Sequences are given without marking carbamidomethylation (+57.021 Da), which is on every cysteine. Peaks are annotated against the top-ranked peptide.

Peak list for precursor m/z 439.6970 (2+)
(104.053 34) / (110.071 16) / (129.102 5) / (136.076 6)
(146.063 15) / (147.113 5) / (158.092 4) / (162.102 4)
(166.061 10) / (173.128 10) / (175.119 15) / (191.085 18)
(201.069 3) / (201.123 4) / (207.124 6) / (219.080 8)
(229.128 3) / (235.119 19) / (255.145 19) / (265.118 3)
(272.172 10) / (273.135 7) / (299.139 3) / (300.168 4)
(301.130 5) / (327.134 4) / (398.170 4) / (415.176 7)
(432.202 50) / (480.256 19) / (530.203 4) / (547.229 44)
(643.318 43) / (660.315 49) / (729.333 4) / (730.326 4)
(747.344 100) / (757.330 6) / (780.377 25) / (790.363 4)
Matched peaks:
y6	747.344
y3	432.202
y5	660.315
y4	547.229
immonium M	104.053
y2-NH3	255.145
a2	191.085
y1	175.119
y2	272.172
internal SL-CO	173.128
b2	219.080
y3-NH3	415.176
y6-H2O	729.333
y1-NH3	158.092
internal SL	201.123
y4-NH3	530.203
b2-H2O	201.069
Top candidate: MSLDCPR (prob. 0.99)
Mods: only the fixed ones; Formula: C34H59N11O12S2; Calculated mass: 877.3786 Da; Precursor mass error: +1.0 ppm; Bonds covered: 6 of 6; Source protein: Uncharacterized protein (g.4972, A0A1B6FLB9); Observed mass: 877.379 Da; Residues whose order the peaks leave open: none

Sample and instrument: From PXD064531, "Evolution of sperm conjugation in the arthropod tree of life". Experimental condition: organism: Cuerna striata; material: spermatostyles (pooled from several males); extract: SDS-PAGE gel slice, in-gel tryptic digest; fraction: gel slice 4. Proteolysis: trypsin. Data were collected on Orbitrap Fusion Lumos.